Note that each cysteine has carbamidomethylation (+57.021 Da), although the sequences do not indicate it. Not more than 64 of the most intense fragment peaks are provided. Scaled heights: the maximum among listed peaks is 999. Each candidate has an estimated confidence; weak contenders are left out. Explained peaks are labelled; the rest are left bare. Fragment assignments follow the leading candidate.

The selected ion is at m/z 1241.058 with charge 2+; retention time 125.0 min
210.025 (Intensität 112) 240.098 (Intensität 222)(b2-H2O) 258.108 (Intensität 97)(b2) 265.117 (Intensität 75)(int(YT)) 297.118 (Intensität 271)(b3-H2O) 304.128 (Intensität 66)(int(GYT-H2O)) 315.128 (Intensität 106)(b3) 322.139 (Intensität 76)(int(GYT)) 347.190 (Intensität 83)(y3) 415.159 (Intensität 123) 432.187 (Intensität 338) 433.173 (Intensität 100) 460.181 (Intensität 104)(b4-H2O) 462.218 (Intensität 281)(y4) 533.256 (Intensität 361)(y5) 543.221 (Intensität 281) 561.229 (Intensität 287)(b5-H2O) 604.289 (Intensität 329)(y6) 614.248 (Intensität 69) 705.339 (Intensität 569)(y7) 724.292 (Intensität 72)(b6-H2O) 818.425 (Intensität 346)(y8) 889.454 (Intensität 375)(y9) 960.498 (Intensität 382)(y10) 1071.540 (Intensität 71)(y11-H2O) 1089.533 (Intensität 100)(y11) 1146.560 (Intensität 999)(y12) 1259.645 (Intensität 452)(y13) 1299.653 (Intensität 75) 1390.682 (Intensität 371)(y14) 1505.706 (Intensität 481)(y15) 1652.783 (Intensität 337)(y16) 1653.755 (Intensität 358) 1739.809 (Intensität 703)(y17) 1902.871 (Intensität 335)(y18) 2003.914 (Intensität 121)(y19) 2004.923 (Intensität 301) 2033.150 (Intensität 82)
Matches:
* EQGYTYSFDMLGEAALTAADAEK: 0.99
Mods: none
Molecular formula: C108H161N25O40S
Calculated mass: 2480.1053 Da
Bonds covered: 19 of 22
Protein match: Bifunctional protein PutA (putA, Q9I5F6)

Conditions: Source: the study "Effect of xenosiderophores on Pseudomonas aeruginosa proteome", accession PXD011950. This one is from Pseudomonas aeruginosa PAO1. Recorded for this sample: strain: PAO1; material: cell lysate; medium: iron-starvation medium. Protein digestion was performed with trypsin. Instrument used: Q Exactive.